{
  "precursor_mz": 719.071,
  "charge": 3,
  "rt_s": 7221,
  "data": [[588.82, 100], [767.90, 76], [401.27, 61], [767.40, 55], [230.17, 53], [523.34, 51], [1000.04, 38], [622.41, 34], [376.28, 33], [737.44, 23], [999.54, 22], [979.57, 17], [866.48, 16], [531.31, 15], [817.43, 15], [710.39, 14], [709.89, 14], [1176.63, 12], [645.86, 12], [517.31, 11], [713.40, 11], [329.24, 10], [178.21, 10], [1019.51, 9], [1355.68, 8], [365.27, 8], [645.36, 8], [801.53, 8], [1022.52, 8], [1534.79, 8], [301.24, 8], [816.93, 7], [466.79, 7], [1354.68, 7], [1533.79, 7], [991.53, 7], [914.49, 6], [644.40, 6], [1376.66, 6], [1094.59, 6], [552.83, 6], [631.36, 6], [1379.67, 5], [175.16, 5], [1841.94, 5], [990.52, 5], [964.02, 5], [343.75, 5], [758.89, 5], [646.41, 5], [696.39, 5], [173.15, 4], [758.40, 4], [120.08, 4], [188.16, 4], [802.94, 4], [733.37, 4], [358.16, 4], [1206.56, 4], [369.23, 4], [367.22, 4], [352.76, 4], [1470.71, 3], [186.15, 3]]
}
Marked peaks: 120.08 (immonium F), 230.17 (intact tag), 301.24 (a1+), 329.24 (b1+), 343.75 (b2++), 358.16 (internal EDL), 369.23 (y4++), 376.28 (y1+), 401.27 (b3++), 466.79 (b4++), 523.34 (y2+), 531.31 (b5++), 588.82 (b6++), 622.41 (y3+), 645.36 (b7++), 645.86 (b7++ M+1), 709.89 (b8++), 710.39 (b8++ M+1), 713.40 (p-NH3+++), 733.37 (internal K(tmt)DME), 737.44 (y4+), 758.40 (b9-H2O++), 758.89 (b9-NH3++), 767.40 (b9++), 767.90 (b9++ M+1), 801.53 (b3+), 816.93 (b10++), 866.48 (y5+), 979.57 (y6+), 1094.59 (y7+), 1176.63 (b6+), 1354.68 (y9+), 1355.68 (y9+ M+1), 1533.79 (b9+), 1534.79 (b9+ M+1)
Best match: (tmt)-VK(tmt)DMEDLEDVFK(tmt) - almost certain, 99%
Modified residues: a TMT 6/10/11-plex tag on the N-terminus, a TMT 6/10/11-plex tag on K2 and a TMT 6/10/11-plex tag on K12 | Matched intensity: 76% | Organism: Felis catus

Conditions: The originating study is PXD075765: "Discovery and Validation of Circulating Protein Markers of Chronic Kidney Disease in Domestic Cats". The sample was obtained from Felis catus. Digestion enzyme: trypsin. The peptides were measured on Orbitrap Fusion Lumos.